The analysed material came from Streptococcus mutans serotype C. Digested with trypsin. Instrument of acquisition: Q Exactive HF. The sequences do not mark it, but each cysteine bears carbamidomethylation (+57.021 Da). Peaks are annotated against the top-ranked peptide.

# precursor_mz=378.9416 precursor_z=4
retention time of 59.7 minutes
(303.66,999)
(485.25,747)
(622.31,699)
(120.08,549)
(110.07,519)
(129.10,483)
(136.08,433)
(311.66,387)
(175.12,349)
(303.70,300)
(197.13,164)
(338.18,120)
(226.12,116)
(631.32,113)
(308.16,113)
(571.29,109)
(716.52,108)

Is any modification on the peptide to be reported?
Modifications to report: none.

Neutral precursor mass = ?
The expression (m/z − 1.00728) × 4 evaluates to 1511.737 Da.

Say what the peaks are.
175.12 [y(1)], 338.18 [y(2)], 485.25 [y(3)], 622.31 [y(4)], 311.66 [y(4)++], 571.29 [y(8)++], 110.07 [Imm-H], 120.08 [Imm-F], 136.08 [Imm-Y]

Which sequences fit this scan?
* EEIDKYIHFYR | 99%